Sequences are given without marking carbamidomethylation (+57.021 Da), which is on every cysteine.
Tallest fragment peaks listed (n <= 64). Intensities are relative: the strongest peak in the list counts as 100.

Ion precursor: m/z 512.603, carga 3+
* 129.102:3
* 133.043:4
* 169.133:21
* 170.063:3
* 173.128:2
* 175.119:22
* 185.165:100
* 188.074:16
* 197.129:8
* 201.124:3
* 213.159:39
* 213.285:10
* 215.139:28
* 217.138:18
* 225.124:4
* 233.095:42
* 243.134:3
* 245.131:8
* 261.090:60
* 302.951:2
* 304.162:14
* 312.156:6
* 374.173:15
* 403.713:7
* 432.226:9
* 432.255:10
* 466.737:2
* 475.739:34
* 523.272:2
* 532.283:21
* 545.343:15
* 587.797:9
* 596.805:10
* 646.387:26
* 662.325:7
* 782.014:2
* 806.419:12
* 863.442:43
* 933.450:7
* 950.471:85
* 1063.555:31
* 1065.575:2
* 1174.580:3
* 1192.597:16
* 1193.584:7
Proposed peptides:
#1 VLMELSGCTLKER (prob. 0.99)
Molecular formula: C64H114N18O21S2
Intensity explained: 91%
Bond coverage: 11 of 12
Taxon: Dreissena polymorpha
Neutral mass: 1534.787 Da
Order not fixed by the main ion series: V1-L2
Peaks accounted for: [(175.119, "y1"), (304.162, "y2"), (432.255, "y3"), (545.343, "y4"), (646.387, "y5"), (806.419, "y6"), (403.713, "y6^2"), (863.442, "y7"), (432.226, "y7^2"), (950.471, "y8"), (475.739, "y8^2"), (1063.555, "y9"), (532.283, "y9^2"), (1192.597, "y10"), (596.805, "y10^2"), (662.325, "y11^2"), (213.159, "b2"), (933.450, "y8-NH3"), (466.737, "y8-H2O^2"), (523.272, "y9-H2O^2"), (1174.580, "y10-H2O"), (587.797, "y10-H2O^2"), (185.165, "a2"), (173.128, "LS-CO internal"), (197.129, "TL-H2O internal"), (201.124, "LS internal"), (215.139, "TL internal"), (217.138, "LM-CO internal"), (225.124, "EL-H2O internal"), (233.095, "ME-CO internal"), (243.134, "EL internal"), (245.131, "LM internal"), (261.090, "ME internal"), (374.173, "LME internal"), (133.043, "imm(C(cam))")]

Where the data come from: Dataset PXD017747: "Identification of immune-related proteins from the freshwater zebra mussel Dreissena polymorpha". Sample species: Dreissena polymorpha. Enzyme: trypsin. Spectra were acquired on Q Exactive HF.